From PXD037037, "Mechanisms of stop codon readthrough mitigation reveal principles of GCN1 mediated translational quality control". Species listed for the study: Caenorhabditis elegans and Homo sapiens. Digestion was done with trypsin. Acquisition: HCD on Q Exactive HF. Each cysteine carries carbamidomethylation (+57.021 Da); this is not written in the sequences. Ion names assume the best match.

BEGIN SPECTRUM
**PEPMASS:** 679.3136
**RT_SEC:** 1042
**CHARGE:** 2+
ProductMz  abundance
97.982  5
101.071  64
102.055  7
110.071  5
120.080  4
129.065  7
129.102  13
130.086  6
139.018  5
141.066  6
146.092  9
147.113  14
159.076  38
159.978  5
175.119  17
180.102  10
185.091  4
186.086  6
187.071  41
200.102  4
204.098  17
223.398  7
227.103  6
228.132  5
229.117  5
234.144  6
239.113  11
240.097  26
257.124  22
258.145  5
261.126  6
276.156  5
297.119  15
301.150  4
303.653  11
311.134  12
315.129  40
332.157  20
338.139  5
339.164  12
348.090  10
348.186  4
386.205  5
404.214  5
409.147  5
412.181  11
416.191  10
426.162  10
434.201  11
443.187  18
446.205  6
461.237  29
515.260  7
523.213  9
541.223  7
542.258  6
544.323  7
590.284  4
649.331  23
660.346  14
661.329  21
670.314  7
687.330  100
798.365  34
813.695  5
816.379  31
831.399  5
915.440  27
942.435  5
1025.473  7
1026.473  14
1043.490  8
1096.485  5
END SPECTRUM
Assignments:
* 147.11 = y1
* 276.16 = y2
* 404.21 = y3
* 461.24 = y4
* 590.28 = y5
* 687.33 = y6
* 816.38 = y7
* 915.44 = y8
* 1043.49 = y9
* 187.07 = b2
* 315.13 = b3
* 443.19 = b4
* 542.26 = b5
* 129.10 = y1-H2O
* 130.09 = y1-NH3
* 258.15 = y2-H2O
* 386.21 = y3-H2O
* 798.37 = y7-H2O
* 1025.47 = y9-H2O
* 1026.47 = y9-NH3
* 297.12 = b3-H2O
* 426.16 = b4-NH3
* 159.08 = a2
* 670.31 = precursor-H2O++
* 186.09 = internal GQ
* 200.10 = internal AQ
* 227.10 = internal EP
* 228.13 = internal QV
* 229.12 = internal VE
* 257.12 = internal QQ
* 412.18 = internal PEGQ
* 541.22 = internal PEGQE
* 101.07 = immonium Q
* 102.06 = immonium E
Suggested sequence: DAQQVEPEGQEK
Match confidence: 0.99
Elemental formula: C55H88N16O24
Calculated monoisotopic mass: 1356.6157 Da
Error: -2.3 ppm
Bond coverage: 10 of 11
Species: Homo sapiens
Precursor neutral mass: 1356.613 Da
Stretches of unproven order: D1-A2